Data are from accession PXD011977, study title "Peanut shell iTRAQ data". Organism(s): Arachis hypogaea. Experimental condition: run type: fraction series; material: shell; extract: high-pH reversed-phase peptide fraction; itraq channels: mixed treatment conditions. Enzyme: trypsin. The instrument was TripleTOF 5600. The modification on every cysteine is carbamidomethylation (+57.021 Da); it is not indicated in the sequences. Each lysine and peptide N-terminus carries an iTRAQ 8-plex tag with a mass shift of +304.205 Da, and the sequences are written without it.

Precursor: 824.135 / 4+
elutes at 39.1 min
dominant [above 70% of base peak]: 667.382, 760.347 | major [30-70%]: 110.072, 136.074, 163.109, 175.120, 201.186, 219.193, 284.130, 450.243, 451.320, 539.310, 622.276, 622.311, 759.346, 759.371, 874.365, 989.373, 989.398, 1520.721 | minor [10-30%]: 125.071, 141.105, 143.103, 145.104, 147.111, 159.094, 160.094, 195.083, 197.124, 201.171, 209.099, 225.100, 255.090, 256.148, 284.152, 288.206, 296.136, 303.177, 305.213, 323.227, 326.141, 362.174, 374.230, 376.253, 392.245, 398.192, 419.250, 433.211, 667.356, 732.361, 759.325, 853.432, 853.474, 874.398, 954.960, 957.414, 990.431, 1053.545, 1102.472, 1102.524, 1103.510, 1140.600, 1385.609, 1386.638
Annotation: 175.120 y_1 +R; 303.177 y_2 +Q; 450.243 y_3 +F; 759.346 y_6 +HGD; 874.365 y_7 +D; 989.398 y_8 +N[+0.9840]; 1102.472 y_9 +L; 1385.609 y_11 +PW; 392.245 b_1 +S; 539.310 b_2 +F; 667.382 b_3 +Q; 853.432 b_4 +W; 1053.545 b_6 +VT; 1140.600 b_7 +S; 732.361 b_10(2+) +HAD; 1520.721 b_11 +G; 954.960 b_15(2+); 433.211 y_3-17; 296.136 int SHA; 326.141 int TSH; 110.072 imm(H); 159.094 imm(W); 305.213 tag ion
Peptide matches:
1) SFQWVTSHADGTGTEPWLN[+0.9840]DHGDFQR, 99%
Mods: deamidation on N19 | Matched intensity: 42% | Bonds covered: 16 of 25 | Species: Arachis hypogaea | Measured neutral mass: 3292.511 Da | Residues whose order the peaks leave open: V5-T6, H8-D10, T12-E15, P16-W17, H21-D23